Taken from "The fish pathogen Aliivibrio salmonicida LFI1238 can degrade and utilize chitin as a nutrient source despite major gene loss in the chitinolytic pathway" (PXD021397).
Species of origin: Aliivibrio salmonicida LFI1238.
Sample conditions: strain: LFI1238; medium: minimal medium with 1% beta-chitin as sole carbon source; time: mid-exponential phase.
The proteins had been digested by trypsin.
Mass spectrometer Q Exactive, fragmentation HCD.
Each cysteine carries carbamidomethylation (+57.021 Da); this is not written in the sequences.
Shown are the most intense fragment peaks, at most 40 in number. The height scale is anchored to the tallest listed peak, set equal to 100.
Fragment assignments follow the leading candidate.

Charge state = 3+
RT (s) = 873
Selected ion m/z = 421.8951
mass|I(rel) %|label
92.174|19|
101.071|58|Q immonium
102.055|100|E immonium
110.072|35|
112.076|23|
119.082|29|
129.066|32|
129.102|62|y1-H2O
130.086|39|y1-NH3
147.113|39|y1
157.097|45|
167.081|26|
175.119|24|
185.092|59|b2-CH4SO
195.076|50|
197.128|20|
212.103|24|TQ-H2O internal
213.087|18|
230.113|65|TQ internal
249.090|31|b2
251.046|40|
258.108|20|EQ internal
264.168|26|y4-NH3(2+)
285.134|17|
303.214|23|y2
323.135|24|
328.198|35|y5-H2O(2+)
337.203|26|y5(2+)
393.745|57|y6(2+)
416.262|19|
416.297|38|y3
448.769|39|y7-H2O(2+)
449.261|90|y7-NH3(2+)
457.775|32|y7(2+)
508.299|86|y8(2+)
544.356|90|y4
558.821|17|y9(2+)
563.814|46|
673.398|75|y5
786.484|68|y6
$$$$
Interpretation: M[Oxidation]TTQLEQLRK, probability 0.99
Modifications: oxidation on M1; Monoisotopic mass: 1262.6653 Da; Error: -1.4 ppm; Share of listed intensity explained: 72%; Bond coverage: 9 of 9; Neutral mass: 1262.663 Da; Residues whose order the peaks leave open: none